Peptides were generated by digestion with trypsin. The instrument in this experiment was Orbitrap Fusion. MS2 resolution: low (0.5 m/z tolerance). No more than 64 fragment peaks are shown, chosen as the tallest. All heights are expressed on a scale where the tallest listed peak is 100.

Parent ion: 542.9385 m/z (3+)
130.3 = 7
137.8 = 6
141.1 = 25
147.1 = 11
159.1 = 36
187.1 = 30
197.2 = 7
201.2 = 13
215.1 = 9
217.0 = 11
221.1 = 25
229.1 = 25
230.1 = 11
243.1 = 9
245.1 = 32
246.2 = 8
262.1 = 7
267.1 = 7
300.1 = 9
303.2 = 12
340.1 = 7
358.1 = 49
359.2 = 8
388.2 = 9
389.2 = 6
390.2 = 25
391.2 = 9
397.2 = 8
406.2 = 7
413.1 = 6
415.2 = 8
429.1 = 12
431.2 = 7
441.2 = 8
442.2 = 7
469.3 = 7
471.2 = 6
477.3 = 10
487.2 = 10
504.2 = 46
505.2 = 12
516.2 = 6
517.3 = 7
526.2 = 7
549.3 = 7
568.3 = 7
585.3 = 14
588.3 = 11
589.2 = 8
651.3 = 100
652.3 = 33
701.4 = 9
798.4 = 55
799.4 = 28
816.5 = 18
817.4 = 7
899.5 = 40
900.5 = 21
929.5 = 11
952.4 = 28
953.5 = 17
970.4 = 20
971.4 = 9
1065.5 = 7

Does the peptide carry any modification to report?
None.

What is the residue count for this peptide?
Length: 15 residues.

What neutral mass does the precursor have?
Neutral mass: 1625.794 Da; formula: (m/z − 1.00728) × 3.

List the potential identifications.
#1 GEIDELATFFNSGVK (confidence 0.99)

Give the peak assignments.
147.1 -> y1, 159.1 -> a2, 187.1 -> b2, 229.1 -> y2-NH3, 246.2 -> y2, 300.1 -> b3, 303.2 -> y3, 390.2 -> y4, 391.2 -> y4 iso1, 397.2 -> b4-H2O, 406.2 -> b8-H2O 2+, 415.2 -> b4, 441.2 -> y8-H2O 2+, 487.2 -> y5-NH3, 504.2 -> y5, 505.2 -> y5 iso1, 516.2 -> a5, 526.2 -> b5-H2O, 651.3 -> y6, 652.3 -> y6 iso1, 798.4 -> y7, 799.4 -> y7 iso1, 899.5 -> y8, 900.5 -> y8 iso1, 952.4 -> y9-H2O, 953.5 -> y9-H2O iso1, 970.4 -> y9, 971.4 -> y9 iso1, 1065.5 -> y10-H2O

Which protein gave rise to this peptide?
Phycobiliprotein ApcE (Tery_2210, Q112Y5), residues 38 to 52 (other genes whose proteins hold it: 1).

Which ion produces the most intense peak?
m/z 651.3: y6, the last 6 residues (FNSGVK), charge 1+.

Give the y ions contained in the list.
y1, y2, y3, y4, y5, y6, y7, y8 and y9.

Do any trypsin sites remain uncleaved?
No.